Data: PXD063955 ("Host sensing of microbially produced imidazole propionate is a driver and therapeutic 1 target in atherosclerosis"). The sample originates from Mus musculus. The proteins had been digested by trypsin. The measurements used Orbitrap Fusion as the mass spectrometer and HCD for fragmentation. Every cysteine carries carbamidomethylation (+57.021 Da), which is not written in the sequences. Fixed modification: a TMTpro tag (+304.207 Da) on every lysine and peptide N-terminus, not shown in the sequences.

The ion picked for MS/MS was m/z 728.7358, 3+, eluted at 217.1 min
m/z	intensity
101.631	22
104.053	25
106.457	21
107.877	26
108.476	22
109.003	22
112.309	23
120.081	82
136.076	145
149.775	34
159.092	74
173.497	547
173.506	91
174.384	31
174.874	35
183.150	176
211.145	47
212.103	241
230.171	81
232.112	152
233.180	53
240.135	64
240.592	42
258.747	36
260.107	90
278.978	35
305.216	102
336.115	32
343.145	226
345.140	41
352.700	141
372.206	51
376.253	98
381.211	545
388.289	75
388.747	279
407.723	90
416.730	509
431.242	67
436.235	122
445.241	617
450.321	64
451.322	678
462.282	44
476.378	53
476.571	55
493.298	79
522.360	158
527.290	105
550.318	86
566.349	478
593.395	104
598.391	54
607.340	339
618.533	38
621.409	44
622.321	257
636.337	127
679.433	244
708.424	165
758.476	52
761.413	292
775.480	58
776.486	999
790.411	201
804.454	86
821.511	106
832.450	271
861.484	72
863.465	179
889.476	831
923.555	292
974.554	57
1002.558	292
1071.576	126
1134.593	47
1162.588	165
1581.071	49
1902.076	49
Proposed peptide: STGGPGAGLCVFPLDK
Confidence in the match: confident, 99%
Elemental formula: C85[13C]14H160N20[15N]4O28S | Calculated mass: 2183.1906 Da | Intensity explained: 52% | Backbone bonds with an ion: 13 of 15 | Source protein: Plexin-B2 (Plxnb2, B2RXS4) | Position in protein: 304-319 | Species: Mus musculus
Fragment matches:
- 776.486: y4
- 889.476: b8
- 451.322: y1
- 566.349: y2
- 607.340: b4
- 761.413: b6
- 1002.558: b9
- 923.555: y5
- 388.747: y4 2+
- 832.450: b7
- 679.433: y3
- 212.103: int GGP
- 183.150: int PL-CO
- 1162.588: b10
- 232.112: int CV-CO
- 305.216: whole tag
- 260.107: int CV
- 550.318: b3
- 804.454: a7
- 120.081: Imm-F
- 493.298: b2
- 861.484: a8
- 758.476: y4-H2O
- 1134.593: a10
- 211.145: int PL
- 462.282: y5 2+
Likely co-fragmented peptide: AMDPAVPNMMIDAAK, charge 3, m/z 728.39; its peaks: y2 522.360, y3 593.395, b3 622.321, y4 708.424, b5 790.411, y5 821.511